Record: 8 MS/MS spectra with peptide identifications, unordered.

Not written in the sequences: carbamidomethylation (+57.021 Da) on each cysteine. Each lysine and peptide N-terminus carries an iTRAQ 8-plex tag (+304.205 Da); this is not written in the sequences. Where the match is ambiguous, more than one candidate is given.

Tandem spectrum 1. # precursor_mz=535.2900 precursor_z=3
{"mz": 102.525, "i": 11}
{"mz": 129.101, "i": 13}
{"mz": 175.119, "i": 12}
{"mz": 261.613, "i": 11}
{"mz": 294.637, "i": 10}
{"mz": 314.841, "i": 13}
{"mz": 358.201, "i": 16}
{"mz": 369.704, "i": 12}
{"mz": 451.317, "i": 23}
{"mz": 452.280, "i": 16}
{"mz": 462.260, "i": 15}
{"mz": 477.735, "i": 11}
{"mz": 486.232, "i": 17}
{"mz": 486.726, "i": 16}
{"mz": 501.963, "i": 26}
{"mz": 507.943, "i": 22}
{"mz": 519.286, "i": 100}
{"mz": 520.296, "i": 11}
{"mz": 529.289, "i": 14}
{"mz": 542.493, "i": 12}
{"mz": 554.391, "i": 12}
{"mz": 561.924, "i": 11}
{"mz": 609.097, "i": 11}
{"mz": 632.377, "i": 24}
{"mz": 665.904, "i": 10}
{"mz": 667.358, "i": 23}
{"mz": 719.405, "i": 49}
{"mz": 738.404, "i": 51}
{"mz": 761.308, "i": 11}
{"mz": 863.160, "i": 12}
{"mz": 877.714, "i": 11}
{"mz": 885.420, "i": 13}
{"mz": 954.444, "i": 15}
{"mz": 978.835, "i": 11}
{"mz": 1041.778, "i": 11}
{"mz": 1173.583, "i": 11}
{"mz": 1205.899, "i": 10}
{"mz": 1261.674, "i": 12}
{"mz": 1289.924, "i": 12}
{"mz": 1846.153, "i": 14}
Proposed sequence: FASGAM(+15.99)SLGSISR
Match probability: 0.90
Modified residues: oxidation on M6 | Mass error: +8.7 ppm | Bonds covered: 7 of 12 | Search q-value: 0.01 | Order taken from the database: A2-A5, S10-S12
Fragment annotation: 175.119 -> y1; 452.280 -> b1; 462.260 -> y4; 519.286 -> y5; 529.289 -> p-H2O(3+); 632.377 -> y6; 719.405 -> y7; 738.404 -> b5

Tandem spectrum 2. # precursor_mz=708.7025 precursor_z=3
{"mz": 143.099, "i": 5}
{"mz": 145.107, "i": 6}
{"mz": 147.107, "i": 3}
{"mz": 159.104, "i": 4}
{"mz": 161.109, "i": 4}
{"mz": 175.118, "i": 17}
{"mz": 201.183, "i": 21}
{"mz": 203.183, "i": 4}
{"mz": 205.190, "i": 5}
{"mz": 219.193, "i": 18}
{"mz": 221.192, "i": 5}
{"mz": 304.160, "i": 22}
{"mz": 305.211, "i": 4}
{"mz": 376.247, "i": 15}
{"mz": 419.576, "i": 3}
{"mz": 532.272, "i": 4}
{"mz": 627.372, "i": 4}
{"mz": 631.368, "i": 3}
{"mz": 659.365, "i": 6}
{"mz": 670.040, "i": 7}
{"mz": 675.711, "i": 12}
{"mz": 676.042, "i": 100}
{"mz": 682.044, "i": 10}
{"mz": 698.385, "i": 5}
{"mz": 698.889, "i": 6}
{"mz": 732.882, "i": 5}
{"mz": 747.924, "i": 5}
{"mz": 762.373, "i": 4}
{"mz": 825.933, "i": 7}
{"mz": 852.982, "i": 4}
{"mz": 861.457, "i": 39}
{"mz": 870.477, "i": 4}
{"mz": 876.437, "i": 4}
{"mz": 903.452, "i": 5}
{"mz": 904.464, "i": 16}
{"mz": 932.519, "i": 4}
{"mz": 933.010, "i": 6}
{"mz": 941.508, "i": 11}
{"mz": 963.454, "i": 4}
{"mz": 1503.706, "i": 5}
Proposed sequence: ASVS(+79.97)KSNMVVEER
Match probability: 0.85
Close rivals: AS(+79.97)VSKSNMVVEER, 0.15
The doubt is over which residue is modified.
Modified residues: phosphorylation on S4 | Mass error: -2.4 ppm | Bonds covered: 8 of 12 | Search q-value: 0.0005 | Order taken from the database: S2-S4, M8-V9, V10-E11
Fragment annotation under the best match: 175.118 -> y1; 304.160 -> y2; 305.211 -> tag ion; 376.247 -> b1; 532.272 -> y4; 631.368 -> b4-H3PO4; 676.042 -> p-H3PO4(3+); 698.385 -> y9(2+); 698.889 -> y9(2+)+i; 732.882 -> y10-H3PO4(2+); 747.924 -> b9-H3PO4(2+); 762.373 -> y6; 825.933 -> y12-H3PO4(2+); 876.437 -> y7; 963.454 -> y8

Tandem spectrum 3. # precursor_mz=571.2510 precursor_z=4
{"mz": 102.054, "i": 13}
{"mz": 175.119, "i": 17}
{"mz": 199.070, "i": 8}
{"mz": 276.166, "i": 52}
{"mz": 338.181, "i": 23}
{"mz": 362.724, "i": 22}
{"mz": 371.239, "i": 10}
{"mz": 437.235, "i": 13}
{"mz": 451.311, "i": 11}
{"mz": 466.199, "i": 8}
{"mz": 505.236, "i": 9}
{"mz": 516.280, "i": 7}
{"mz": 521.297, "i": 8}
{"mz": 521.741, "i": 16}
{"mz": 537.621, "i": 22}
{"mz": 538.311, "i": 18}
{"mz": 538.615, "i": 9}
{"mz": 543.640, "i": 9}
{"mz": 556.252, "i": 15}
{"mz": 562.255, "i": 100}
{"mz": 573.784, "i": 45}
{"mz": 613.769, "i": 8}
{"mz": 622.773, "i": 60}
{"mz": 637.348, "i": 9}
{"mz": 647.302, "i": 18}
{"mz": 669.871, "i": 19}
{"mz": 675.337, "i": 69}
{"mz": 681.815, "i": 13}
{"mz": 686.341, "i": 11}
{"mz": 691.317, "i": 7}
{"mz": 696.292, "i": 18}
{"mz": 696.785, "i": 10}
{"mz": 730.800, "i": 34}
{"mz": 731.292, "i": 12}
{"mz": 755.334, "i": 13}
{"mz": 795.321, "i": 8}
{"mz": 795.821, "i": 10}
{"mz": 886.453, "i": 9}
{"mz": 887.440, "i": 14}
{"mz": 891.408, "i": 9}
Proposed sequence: RVDS(+79.97)EASDM(+15.99)SELGNDTR
Match probability: 0.95
Modified residues: phosphorylation on S4 and oxidation on M9 | Mass error: -3.8 ppm | Bonds covered: 8 of 16 | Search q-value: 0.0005 | Order taken from the database: R1-A6, S7-D8, S10-E11, N14-D15
Fragment annotation: 102.054 -> E immonium; 175.119 -> y1; 276.166 -> y2; 338.181 -> y6(2+); 437.235 -> b5-H3PO4(2+); 505.236 -> y4; 516.280 -> b7-H3PO4(2+); 521.741 -> b6(2+); 556.252 -> b7-H2O(2+); 562.255 -> y5; 573.784 -> b8-H3PO4(2+); 613.769 -> b8-H2O(2+); 622.773 -> b8(2+); 647.302 -> b9-H3PO4(2+); 675.337 -> y6; 696.292 -> b9(2+); 730.800 -> b10-H2O(2+); 731.292 -> b10-NH3(2+); 755.334 -> b11-H3PO4(2+); 795.321 -> b11-H2O(2+); 795.821 -> b11-NH3(2+); 891.408 -> y8

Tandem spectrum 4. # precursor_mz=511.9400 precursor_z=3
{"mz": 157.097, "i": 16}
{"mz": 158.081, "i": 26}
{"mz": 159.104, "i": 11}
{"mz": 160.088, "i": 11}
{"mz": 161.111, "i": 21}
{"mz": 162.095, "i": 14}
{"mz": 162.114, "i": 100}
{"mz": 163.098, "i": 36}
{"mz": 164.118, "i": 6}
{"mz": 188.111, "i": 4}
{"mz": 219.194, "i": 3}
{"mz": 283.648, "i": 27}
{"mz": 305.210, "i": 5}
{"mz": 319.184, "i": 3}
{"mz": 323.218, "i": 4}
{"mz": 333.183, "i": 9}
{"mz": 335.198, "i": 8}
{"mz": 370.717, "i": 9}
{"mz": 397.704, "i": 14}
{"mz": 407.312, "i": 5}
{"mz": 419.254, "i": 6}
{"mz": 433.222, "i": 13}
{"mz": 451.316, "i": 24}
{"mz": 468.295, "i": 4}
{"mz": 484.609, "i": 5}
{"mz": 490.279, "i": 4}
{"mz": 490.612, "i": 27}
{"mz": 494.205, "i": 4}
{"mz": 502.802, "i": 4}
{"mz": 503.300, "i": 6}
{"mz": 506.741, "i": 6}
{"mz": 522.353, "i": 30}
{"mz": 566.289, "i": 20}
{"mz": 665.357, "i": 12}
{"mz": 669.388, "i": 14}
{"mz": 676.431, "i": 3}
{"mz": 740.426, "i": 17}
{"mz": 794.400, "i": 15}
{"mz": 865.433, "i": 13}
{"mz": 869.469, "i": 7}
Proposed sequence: NM(+15.99)VEAM(+15.99)AK
Match probability: 0.90
Modified residues: oxidation on M2 and oxidation on M6 | Mass error: -11.1 ppm | Bonds covered: 7 of 7 | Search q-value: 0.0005 | Order taken from the database: none
Fragment annotation: 305.210 -> tag ion; 335.198 -> y3(2+); 370.717 -> y4(2+); 419.254 -> b1; 451.316 -> y1; 490.612 -> p-CH4SO(3+); 522.353 -> y2; 566.289 -> b2; 665.357 -> b3; 669.388 -> y3; 676.431 -> y4-CH4SO; 740.426 -> y4; 794.400 -> b4; 865.433 -> b5; 869.469 -> y5

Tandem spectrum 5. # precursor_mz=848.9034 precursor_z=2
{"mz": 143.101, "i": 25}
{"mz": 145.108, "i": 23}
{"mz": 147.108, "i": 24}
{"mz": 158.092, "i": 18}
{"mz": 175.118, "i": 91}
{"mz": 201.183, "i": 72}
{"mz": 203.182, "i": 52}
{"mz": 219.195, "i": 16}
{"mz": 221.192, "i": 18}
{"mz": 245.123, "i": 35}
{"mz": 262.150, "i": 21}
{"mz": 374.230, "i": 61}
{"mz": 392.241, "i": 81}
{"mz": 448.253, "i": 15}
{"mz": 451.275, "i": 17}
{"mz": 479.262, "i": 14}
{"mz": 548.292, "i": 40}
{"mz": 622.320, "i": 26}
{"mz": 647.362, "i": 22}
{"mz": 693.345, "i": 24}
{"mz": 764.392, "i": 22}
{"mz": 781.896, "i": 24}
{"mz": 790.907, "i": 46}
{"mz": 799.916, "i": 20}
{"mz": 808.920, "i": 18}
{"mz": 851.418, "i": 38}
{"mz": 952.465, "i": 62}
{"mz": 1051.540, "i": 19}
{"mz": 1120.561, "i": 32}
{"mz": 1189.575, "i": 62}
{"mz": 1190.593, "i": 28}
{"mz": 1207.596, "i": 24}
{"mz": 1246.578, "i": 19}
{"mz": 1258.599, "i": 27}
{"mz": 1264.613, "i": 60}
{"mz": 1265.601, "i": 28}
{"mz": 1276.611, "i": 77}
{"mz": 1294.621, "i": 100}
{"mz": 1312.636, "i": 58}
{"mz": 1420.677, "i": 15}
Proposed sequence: SSS(+79.97)VTSAASSSVSR
Match probability: 0.95
Modified residues: phosphorylation on S3 | Mass error: -3.6 ppm | Bonds covered: 10 of 13 | Order taken from the database: S2-S3, S11-V12
Fragment annotation: 158.092 -> y1-NH3; 175.118 -> y1; 245.123 -> y2-NH3; 262.150 -> y2; 392.241 -> b1; 448.253 -> y4; 451.275 -> a2; 548.292 -> b3-H3PO4; 622.320 -> y6; 647.362 -> b4-H3PO4; 693.345 -> y7; 764.392 -> y8; 799.916 -> p-H3PO4(2+); 851.418 -> y9; 952.465 -> y10; 1051.540 -> y11; 1120.561 -> y12-H3PO4; 1207.596 -> y13-H3PO4

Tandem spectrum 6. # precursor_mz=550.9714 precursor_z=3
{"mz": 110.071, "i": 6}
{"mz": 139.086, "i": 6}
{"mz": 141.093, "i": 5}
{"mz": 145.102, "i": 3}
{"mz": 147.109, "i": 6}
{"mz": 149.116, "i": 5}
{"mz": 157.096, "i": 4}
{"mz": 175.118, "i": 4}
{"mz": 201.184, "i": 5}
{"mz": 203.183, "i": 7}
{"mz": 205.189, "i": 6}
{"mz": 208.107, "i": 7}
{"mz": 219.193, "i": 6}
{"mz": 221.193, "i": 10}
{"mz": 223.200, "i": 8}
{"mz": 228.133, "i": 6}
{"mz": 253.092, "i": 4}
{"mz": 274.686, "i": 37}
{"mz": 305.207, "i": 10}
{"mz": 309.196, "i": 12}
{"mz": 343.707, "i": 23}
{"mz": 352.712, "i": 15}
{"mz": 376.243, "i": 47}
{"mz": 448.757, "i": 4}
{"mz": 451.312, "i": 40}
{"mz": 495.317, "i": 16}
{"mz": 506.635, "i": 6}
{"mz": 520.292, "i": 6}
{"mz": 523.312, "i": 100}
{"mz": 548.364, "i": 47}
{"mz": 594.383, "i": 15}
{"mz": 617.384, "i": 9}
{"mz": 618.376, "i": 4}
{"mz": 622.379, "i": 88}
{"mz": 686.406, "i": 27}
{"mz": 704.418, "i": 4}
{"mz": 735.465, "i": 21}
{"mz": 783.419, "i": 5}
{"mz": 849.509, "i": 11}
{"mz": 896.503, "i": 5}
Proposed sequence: AFVLNSS(+79.97)PK
Match probability: 0.98
Modified residues: phosphorylation on S7 | Mass error: -4.8 ppm | Bonds covered: 7 of 8 | Order taken from the database: S6-S7
Fragment annotation: 228.133 -> LN internal; 274.686 -> y2(2+); 305.207 -> tag ion; 309.196 -> y3-H3PO4(2+); 352.712 -> y4-H3PO4(2+); 376.243 -> b1; 451.312 -> y1; 495.317 -> a2; 523.312 -> b2; 548.364 -> y2; 594.383 -> a3; 617.384 -> y3-H3PO4; 622.379 -> b3; 704.418 -> y4-H3PO4; 735.465 -> b4; 849.509 -> b5

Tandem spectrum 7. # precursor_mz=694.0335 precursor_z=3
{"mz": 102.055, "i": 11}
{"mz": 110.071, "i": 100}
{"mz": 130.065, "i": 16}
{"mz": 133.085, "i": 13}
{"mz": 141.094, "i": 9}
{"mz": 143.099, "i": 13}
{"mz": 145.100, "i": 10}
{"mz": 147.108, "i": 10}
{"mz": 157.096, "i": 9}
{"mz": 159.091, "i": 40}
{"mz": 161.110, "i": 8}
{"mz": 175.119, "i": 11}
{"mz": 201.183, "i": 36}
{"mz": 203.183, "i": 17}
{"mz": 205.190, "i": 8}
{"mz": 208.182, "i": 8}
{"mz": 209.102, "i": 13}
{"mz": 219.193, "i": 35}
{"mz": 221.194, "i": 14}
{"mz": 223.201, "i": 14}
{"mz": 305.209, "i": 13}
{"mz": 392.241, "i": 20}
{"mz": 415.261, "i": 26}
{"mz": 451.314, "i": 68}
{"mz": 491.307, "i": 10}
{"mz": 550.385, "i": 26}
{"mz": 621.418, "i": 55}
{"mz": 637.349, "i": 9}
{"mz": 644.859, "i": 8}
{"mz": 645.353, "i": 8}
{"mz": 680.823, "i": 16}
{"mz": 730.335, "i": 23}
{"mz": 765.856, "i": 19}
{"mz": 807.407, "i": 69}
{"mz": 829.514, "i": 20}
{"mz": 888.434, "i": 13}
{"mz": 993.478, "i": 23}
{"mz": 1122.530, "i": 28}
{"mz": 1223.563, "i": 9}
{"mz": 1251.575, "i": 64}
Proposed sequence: SVSNDWEEHAAVK
Match probability: 0.99
Modified residues: only the fixed ones | Mass error: -2.9 ppm | Bonds covered: 9 of 12 | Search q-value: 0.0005 | Order taken from the database: S3-D5, H9-A10
Fragment annotation: 102.055 -> E immonium; 110.071 -> H immonium; 159.091 -> W immonium; 209.102 -> HA internal; 305.209 -> tag ion; 392.241 -> b1; 415.261 -> y5(2+); 451.314 -> y1; 491.307 -> b2; 550.385 -> y2; 621.418 -> y3; 637.349 -> y8(2+); 730.335 -> b10(2+); 765.856 -> b11(2+); 807.407 -> b5; 829.514 -> y5; 993.478 -> b6; 1122.530 -> b7; 1251.575 -> b8

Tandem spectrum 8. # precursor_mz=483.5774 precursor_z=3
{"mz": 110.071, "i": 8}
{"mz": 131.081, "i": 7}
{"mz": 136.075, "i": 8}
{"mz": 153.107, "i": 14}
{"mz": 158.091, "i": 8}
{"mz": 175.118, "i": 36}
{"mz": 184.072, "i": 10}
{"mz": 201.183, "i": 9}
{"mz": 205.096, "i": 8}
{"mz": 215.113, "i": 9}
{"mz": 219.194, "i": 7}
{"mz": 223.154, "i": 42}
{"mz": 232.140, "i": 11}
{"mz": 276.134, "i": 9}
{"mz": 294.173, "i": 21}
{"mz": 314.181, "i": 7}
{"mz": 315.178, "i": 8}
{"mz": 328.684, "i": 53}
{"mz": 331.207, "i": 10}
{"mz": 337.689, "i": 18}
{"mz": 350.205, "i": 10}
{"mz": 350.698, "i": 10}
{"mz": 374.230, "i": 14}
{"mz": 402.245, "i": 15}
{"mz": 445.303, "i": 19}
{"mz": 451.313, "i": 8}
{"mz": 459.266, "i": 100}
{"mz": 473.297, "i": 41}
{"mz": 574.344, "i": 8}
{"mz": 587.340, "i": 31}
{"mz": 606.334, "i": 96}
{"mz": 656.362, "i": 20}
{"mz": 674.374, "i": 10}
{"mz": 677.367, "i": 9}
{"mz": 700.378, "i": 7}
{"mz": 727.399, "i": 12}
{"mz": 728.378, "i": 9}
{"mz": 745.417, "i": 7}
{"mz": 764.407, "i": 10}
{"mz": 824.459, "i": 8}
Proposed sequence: S(+79.97)VNSAFGAVGR
Match probability: 0.99
Modified residues: phosphorylation on S1 | Mass error: -1.6 ppm | Bonds covered: 8 of 10 | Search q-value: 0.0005 | Order taken from the database: S1-N3
Fragment annotation: 158.091 -> y1-NH3; 175.118 -> y1; 205.096 -> FG internal; 215.113 -> y2-NH3; 232.140 -> y2; 276.134 -> AFG internal; 314.181 -> y3-NH3; 331.207 -> y3; 402.245 -> y4; 459.266 -> y5; 473.297 -> b2-H3PO4; 587.340 -> b3-H3PO4; 606.334 -> y6; 674.374 -> b4-H3PO4; 677.367 -> y7; 745.417 -> b5-H3PO4; 764.407 -> y8

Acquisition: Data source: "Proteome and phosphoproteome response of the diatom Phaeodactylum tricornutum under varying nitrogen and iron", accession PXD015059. The sample material stems from Phaeodactylum tricornutum. Peptides were produced with trypsin as the protease. Instrument | LTQ Orbitrap Velos.